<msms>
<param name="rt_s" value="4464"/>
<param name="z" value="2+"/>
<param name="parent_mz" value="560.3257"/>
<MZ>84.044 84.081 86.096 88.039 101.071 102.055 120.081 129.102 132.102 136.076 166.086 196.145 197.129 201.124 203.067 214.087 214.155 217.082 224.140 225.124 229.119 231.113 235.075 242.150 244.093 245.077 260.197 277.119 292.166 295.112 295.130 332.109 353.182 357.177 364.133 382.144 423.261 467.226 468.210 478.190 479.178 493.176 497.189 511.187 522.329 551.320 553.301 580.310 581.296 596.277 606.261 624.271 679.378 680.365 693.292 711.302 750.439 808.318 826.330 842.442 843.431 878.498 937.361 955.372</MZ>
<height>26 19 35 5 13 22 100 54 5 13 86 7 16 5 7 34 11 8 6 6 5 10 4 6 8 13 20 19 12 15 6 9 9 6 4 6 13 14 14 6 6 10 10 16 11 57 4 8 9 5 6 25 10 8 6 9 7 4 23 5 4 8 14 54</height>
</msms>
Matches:
* QLQDIVYKL	99%
Modifications: none
Elemental formula: C52H86N12O15
Precursor mass error: +2.9 ppm
Matched intensity: 35%
From protein: Polycomb group RING finger protein 6 (PCGF6, Q9BYE7)
Position in protein: 190-198
Species: Homo sapiens
Precursor neutral mass: 1118.637 Da
Order not fixed by the main ion series: Q1-L2, D4-I5
Assigned peaks:
m/z 132.102: y1
m/z 260.197: y2
m/z 423.261: y3
m/z 522.329: y4
m/z 750.439: y6
m/z 878.498: y7
m/z 242.150: b2
m/z 224.140: b2-H2O
m/z 225.124: b2-NH3
m/z 353.182: b3-NH3
m/z 467.226: b4-H2O
m/z 468.210: b4-NH3
m/z 580.310: b5-H2O
m/z 581.296: b5-NH3
m/z 679.378: b6-H2O
m/z 680.365: b6-NH3
m/z 842.442: b7-H2O
m/z 843.431: b7-NH3
m/z 101.071: a1
m/z 214.155: a2
m/z 551.320: prec-H2O++
m/z 357.177: LQD internal
m/z 84.044: immonium Q-NH3
m/z 84.081: immonium K-NH3
m/z 86.096: immonium L/I
m/z 88.039: immonium D
m/z 136.076: immonium Y
Probable co-eluting peptide: FM[Oxidation]SEISDEF [z=2] - y1 166.086, b2 295.112, y2 295.130, b3 382.144, y4 497.189, b4 511.187, b5 624.271, b6 711.302, b7 826.330, b8 955.372

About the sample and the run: The specimen is from Homo sapiens. Sample details: run type: fraction series; strain: SK-N-MC expressing HLA-A*02:01; material: cells; health: Ewing sarcoma; treatment: interferon gamma; dose: 100 IU/mL; time: 24 h; extract: HLA class I peptides (bb7.2 immunoprecipitation); fraction: 4. Take into account that no protease digestion was applied to these peptides. Instrument: Orbitrap Fusion (fragmentation by HCD).